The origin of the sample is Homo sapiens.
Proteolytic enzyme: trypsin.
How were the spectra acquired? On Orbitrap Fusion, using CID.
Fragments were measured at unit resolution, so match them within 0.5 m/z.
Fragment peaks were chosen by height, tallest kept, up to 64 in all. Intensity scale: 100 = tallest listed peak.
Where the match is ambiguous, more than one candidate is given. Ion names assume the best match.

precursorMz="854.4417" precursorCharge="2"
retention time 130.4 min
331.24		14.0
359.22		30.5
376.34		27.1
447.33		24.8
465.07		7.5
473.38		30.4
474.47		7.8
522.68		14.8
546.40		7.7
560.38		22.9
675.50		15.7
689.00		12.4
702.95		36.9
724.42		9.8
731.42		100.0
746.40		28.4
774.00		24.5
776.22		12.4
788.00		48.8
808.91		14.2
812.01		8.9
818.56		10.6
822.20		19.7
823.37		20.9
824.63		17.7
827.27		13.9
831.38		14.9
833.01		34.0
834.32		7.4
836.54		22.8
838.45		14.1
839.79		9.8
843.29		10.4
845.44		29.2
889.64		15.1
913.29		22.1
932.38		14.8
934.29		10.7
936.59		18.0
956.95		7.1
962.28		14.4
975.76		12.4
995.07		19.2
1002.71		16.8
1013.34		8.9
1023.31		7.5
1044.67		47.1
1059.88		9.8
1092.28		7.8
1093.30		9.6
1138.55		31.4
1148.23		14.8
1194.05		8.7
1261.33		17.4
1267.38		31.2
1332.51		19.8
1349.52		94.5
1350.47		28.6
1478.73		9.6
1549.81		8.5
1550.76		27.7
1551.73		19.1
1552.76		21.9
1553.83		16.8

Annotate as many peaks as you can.
a_1 331.24; b_1 359.22; y_1 376.34; y_2 447.33; y_3 560.38; y_8(2+) 675.50; y_4 746.40; b_4 776.22; precursor-18(2+) 845.44; y_5 932.38; b_5 962.28; b_8 1332.51; y_8 1349.52; y_8 M+1 1350.47

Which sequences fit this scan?
1. [+229.1629]-EPC[+57.0215]C[+57.0215]WWLAK[+229.1629] [firm]

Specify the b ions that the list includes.
b1, b4, b5 and b8.